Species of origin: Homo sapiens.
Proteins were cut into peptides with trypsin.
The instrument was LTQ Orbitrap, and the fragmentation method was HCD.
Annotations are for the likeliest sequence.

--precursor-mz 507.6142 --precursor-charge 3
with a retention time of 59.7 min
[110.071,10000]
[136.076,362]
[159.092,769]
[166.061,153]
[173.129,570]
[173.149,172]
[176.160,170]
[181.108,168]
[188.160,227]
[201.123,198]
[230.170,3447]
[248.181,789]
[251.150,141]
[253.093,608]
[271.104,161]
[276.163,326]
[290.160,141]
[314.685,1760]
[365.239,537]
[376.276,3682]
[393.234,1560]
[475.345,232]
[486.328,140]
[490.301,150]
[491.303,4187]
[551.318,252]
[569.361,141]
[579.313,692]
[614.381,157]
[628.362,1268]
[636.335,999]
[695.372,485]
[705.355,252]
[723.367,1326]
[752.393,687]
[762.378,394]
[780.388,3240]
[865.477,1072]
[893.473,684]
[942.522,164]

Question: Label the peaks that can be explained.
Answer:
  110.071 immonium H
  136.076 immonium Y
  159.092 immonium W
  230.170 intact tag
  251.150 internal LH
  253.093 internal HD
  314.685 y3²⁺
  365.239 a1
  376.276 y1
  393.234 b1
  491.303 y2
  551.318 a2
  579.313 b2
  628.362 y3
  636.335 b3
  695.372 a4
  705.355 b4-H2O
  723.367 b4
  752.393 a5
  762.378 b5-H2O
  780.388 b5
  865.477 a6
  893.473 b6
  942.522 y7

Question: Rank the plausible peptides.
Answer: [TMT6plex]-YWGSGLHDK[TMT6plex]
Posterior probability: 0.99

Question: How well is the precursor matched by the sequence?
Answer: Theory gives m/z 507.6136; the error is then +1.2 ppm.

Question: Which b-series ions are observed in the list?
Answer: b1, b2, b3, b4, b5 and b6.